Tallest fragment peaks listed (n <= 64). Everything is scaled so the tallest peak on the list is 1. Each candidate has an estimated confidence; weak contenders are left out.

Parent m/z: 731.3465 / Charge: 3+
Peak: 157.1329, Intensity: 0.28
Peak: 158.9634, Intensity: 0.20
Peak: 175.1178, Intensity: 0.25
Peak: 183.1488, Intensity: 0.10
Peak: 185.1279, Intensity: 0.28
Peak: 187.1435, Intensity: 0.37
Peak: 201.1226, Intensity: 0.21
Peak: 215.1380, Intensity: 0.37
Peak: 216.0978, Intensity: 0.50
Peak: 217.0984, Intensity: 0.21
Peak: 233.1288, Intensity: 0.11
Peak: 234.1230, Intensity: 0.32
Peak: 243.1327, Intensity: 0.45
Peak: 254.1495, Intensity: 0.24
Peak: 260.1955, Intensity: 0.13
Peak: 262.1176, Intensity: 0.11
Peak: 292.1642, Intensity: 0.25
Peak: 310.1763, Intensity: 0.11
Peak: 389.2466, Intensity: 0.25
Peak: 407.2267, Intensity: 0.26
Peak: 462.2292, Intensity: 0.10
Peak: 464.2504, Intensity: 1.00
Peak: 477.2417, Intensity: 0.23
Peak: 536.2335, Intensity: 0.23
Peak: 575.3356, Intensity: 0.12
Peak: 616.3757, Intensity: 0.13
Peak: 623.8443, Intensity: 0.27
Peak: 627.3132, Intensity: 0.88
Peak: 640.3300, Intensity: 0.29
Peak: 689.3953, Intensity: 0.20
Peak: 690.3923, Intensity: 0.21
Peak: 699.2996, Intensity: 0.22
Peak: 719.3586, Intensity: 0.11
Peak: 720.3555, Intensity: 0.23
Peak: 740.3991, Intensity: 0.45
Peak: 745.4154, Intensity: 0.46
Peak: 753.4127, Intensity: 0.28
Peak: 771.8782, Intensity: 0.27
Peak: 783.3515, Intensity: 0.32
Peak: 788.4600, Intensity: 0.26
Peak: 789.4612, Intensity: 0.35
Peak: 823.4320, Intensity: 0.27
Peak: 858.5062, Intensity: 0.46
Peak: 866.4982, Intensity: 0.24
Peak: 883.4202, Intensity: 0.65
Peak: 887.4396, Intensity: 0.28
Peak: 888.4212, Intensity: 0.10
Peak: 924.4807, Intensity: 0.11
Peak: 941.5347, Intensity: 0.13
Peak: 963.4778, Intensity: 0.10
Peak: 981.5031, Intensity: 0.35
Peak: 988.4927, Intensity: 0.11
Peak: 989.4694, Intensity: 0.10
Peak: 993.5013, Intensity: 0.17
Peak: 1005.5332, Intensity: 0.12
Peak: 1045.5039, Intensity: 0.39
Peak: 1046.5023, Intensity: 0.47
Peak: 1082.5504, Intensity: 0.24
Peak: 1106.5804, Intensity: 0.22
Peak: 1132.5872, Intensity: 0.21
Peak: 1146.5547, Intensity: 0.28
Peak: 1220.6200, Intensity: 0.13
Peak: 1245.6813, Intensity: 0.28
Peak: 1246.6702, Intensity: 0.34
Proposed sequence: IAYKEDYYTGTM[Oxidation]IYGPYK
Match confidence: high, 99%
Lower-ranked matches: nothing close
Mods: oxidation on M12
Elemental formula: C103H146N20O31S
Calculated monoisotopic mass: 2191.0184 Da
Precursor mass error: -0.3 ppm
From protein: Leucine--tRNA ligase, cytoplasmic (CDC60, P26637)
Taxon: Saccharomyces cerevisiae
Stretches of unproven order: I1-A2, Y3-D6, Y17-K18
Matched peaks: 157.1329: a2 | 185.1279: b2 | 292.1642: y2-H2O | 310.1763: y2 | 407.2267: y3 | 464.2504: y4 | 536.2335: YKED internal | 627.3132: y5 | 720.3555: b6 | 740.3991: y6 | 783.3515: b13++ | 823.4320: y7-CH4SO | 883.4202: b7 | 887.4396: y7 | 924.4807: y8-CH4SO | 981.5031: y9-CH4SO | 988.4927: y8 | 1045.5039: y9 | 1046.5023: y9 iso1 | 1082.5504: y10-CH4SO | 1146.5547: y10

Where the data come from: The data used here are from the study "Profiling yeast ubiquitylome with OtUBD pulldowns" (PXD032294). This one is from Saccharomyces cerevisiae. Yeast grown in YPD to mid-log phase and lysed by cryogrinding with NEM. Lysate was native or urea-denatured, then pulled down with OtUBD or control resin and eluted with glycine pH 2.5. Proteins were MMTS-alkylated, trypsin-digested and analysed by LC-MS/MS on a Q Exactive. Sample details: material: whole cell lysate, affinity pulldown eluate; medium: YPD; time: mid-exponential phase. Digestion of the proteins employed trypsin. Spectra from Q Exactive.